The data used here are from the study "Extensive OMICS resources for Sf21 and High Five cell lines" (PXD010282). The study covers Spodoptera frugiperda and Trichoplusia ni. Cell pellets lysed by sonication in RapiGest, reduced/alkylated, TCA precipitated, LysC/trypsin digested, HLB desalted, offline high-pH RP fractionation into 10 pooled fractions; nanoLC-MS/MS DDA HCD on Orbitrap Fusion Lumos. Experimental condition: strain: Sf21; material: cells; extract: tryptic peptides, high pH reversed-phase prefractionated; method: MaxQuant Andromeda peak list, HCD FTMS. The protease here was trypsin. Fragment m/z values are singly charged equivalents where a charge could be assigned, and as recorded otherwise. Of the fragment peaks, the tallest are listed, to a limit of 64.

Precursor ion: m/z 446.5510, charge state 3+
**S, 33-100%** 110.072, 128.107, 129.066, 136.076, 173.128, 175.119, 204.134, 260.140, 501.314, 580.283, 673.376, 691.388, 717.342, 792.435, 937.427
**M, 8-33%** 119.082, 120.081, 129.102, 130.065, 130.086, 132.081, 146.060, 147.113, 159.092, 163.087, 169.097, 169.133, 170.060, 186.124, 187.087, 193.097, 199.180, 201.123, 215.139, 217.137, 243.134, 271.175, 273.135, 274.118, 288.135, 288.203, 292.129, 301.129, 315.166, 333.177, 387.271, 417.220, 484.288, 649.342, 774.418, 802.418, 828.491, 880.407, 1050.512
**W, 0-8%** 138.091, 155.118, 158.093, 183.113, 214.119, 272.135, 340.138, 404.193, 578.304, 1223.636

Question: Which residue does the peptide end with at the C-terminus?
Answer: Arginine, R.

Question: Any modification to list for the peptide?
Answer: No, nothing to report.

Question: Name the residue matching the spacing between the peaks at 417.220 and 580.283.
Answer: The spacing comes out at 163.063. That corresponds to tyrosine (Y), residue mass 163.063.

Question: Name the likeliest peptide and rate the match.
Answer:
#1 TWLGYHYQNR (0.99)

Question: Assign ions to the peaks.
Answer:
717.34  y5
175.12  y1
580.28  y4
110.07  H immonium
136.08  Y immonium
260.14  a2
937.43  y7
1050.51  y8
159.09  W immonium
417.22  y3
288.14  b2
880.41  y6
158.09  y1-NH3
272.14  y2-NH3